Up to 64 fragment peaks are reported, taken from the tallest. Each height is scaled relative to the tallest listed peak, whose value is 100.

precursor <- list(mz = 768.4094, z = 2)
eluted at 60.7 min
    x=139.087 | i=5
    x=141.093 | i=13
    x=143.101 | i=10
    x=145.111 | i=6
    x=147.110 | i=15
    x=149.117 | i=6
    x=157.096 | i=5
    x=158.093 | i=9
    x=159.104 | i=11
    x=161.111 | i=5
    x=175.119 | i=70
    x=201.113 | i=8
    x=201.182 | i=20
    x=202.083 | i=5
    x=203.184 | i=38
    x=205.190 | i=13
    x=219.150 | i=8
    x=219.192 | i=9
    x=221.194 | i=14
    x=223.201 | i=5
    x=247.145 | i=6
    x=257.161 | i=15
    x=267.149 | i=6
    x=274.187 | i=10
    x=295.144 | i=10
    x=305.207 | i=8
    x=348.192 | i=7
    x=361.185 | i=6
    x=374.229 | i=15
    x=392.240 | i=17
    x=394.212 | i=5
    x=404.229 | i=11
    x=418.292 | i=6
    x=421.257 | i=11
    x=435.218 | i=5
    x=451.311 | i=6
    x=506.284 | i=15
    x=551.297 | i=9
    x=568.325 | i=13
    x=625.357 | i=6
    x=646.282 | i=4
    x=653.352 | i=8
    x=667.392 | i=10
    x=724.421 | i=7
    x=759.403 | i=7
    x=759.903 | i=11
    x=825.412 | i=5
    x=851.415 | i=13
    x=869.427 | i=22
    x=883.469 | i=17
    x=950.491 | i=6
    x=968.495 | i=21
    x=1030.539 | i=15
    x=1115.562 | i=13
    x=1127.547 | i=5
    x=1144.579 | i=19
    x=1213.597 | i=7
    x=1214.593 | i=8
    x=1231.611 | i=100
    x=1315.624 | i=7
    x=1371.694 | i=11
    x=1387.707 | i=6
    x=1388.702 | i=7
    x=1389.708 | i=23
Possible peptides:
1. [iTRAQ8plex]-SNFDTVFFVR, 0.99
Modifications: an iTRAQ 8-plex tag on the N-terminus | Calculated monoisotopic mass: 1534.8087 Da | Backbone bonds with an ion: 8 of 9 | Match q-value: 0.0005 | Measured neutral mass: 1534.804 Da | Termini: one end was not made by the enzyme | Residues the ladder does not order: D4-T5
Ions assigned:
| m/z | ion |
|---|---|
| 175.12 | y1 +R |
| 274.19 | y2 +V |
| 421.26 | y3 +F |
| 568.33 | y4 +F |
| 667.39 | y5 +V |
| 883.47 | y7 +DT |
| 1030.54 | y8 +F |
| 1144.58 | y9 +N |
| 392.24 | b1 +[iTRAQ8plex]-S |
| 506.28 | b2 +N |
| 653.35 | b3 +F |
| 869.43 | b5 +DT |
| 968.50 | b6 +V |
| 1115.56 | b7 +F |
| 158.09 | y1-NH3 |
| 257.16 | y2-NH3 |
| 404.23 | y3-NH3 |
| 551.30 | y4-NH3 |
| 1127.55 | y9-NH3 |
| 851.42 | b5-H2O |
| 950.49 | b6-H2O |
| 625.36 | a3 |
| 759.40 | parent-H2O++ |
| 759.90 | parent-NH3++ |
| 219.15 | int. VF-CO |
| 247.15 | int. VF |
| 267.15 | int. FF-CO |
| 295.14 | int. FF |
| 348.19 | int. TVF |
| 394.21 | int. VFF |

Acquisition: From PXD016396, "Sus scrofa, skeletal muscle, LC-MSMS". The biological material was derived from Sus scrofa domesticus. Weaned piglets were fed a control diet (1.31% lysine), a lysine-deficient diet (0.83%), or a lysine-deficient diet followed by rescue with the control level, to test whether satellite cells and the mTORC1 pathway mediate lysine-driven muscle growth. Longissimus dorsi muscle from day 28 was analysed by 8-plex iTRAQ proteomics, with the three diet groups multiplexed in each run. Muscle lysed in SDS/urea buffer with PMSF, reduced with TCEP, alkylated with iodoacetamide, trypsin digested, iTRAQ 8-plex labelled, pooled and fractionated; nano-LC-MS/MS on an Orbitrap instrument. Experimental condition: run type: fraction series; strain: Duroc x Landrace x Large White crossbred; material: longissimus dorsi skeletal muscle; multiplexed diets: control (1.31% lysine), lysine deficiency (0.83% lysine), lysine rescue, pooled reference; fraction: 10. The protease here was trypsin. Instrument: Orbitrap Fusion, HCD.